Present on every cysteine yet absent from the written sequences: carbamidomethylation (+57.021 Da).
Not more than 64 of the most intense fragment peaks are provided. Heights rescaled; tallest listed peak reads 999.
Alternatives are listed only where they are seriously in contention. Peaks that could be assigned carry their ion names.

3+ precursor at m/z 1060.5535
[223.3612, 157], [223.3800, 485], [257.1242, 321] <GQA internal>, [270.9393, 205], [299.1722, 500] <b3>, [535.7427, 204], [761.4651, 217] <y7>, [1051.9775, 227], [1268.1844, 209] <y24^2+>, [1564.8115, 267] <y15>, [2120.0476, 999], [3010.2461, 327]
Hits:
#1 LGQAFQFGAQVIQVQGNFDDALATSLKNAK: low
Measured neutral mass: 3178.639 Da

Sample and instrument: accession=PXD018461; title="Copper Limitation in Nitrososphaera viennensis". Species of origin: Nitrososphaera viennensis EN76. Sample conditions: strain: EN76; material: cells; treatment: copper limitation (TETA chelator); time: 13 days; extract: TRIzol protein extract. Digested with trypsin. MS used: Q Exactive Plus. Charge deconvolution was applied to those fragments whose charge was readable.